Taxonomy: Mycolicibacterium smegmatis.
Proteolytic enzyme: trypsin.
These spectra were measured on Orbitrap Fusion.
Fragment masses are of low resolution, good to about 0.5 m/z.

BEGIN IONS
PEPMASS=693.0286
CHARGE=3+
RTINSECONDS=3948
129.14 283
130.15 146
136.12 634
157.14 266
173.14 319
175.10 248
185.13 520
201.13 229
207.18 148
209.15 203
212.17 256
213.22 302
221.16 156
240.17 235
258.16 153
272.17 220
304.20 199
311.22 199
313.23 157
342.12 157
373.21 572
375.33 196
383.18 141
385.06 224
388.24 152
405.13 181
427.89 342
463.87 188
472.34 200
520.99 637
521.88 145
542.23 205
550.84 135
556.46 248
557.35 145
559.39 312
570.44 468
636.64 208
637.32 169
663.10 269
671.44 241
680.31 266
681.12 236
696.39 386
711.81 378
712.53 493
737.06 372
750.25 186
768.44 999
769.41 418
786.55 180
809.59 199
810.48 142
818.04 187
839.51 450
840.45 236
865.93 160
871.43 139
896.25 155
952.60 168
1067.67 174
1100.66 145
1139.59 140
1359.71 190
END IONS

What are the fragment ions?
136.12 imm. Y, 373.21 y(3), 185.13 b(2), 696.39 y(6), 737.06 y(13)(2+), 559.39 y(5), 680.31 y(12)(2+), 157.14 a(2) or y(1)-H2O, 175.10 y(1), 671.44 y(12)-H2O(2+), 472.34 y(4), 809.59 y(7), 1359.71 y(12), 405.13 b(4), 786.55 y(14)(2+), 865.93 y(16)(2+), 258.16 y(2)-H2O, 1100.66 y(9), 550.84 y(9)(2+)

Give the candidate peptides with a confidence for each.
IAYGTVLSGDQYLHSVPTR [firm]

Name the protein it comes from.
adenosylhomocysteine nucleosidase (mtnN, I7FH72), residues 162 to 180.

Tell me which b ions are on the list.
b2 and b4.

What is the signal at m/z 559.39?
The ion y(5) gives the peak at m/z 559.39; it corresponds to the last 5 residues (SVPTR), charge 1+.